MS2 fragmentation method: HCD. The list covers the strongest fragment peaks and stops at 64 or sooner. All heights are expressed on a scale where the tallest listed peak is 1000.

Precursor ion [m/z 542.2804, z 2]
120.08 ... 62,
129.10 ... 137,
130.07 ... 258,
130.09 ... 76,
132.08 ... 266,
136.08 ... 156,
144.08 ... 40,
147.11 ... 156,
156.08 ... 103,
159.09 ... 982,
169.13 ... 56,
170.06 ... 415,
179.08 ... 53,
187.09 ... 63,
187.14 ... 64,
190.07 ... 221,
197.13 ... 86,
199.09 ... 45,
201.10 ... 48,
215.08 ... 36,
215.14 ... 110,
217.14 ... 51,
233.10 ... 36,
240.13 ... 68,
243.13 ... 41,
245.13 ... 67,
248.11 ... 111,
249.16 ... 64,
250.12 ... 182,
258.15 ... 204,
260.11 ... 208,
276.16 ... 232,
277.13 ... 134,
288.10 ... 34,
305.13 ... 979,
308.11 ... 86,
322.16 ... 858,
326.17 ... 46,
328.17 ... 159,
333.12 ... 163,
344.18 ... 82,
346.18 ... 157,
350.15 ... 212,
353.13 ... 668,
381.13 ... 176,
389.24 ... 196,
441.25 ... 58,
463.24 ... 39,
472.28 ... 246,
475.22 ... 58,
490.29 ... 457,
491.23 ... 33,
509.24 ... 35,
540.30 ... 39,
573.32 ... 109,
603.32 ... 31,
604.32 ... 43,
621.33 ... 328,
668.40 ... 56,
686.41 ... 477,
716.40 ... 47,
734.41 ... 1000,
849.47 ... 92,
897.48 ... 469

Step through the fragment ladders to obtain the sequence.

A neutral mass of 1082.546 Da follows from the precursor at m/z 542.2804 with charge 2+.

y ions read from the C-terminal end; the starting point is water plus a proton (19.018):
y1 147.11: +128.09 = K
y2 276.16: +129.05 = E
y3 389.24: +113.08 = L/I
y4 490.29: +101.05 = T
y5 621.33: +131.04 = M
y6 734.41: +113.08 = L/I
y7 897.48: +163.07 = Y
Last y -> MH+ (whole peptide): 186.07 = W

b ladder from the N-terminus, baseline proton = 1.007:
b2 350.15: +349.14 = perhaps W + Y (order unknown)
b3 463.24: +113.09 = L/I

Peptide match WYLMTLEK; calc. mass 1082.547 Da. The masses do not tell L from I, so that choice is not read from the ladders.

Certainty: 99%
What each peak is: y1-H2O+ (129.10), y1-NH3+ (130.09), immonium Y (136.08), y1+ (147.11), immonium W (159.09), internal TL-CO (187.14), internal TL-H2O (197.13), internal MT-H2O (215.08), internal TL (215.14), internal LM-CO (217.14), internal MT (233.10), internal LE (243.13), internal LM (245.13), y2-H2O+ (258.15), y2+ (276.16), a2+ (322.16), internal TLE-H2O (326.17), internal LMT-H2O (328.17), internal TLE (344.18), internal LMT (346.18), b2+ (350.15), y3+ (389.24), b3+ (463.24), y4-H2O+ (472.28), internal MTLE (475.22), y4+ (490.29), internal YLMT (509.24), y5-H2O+ (603.32), y5+ (621.33), y6-H2O+ (716.40), y6+ (734.41), y7+ (897.48)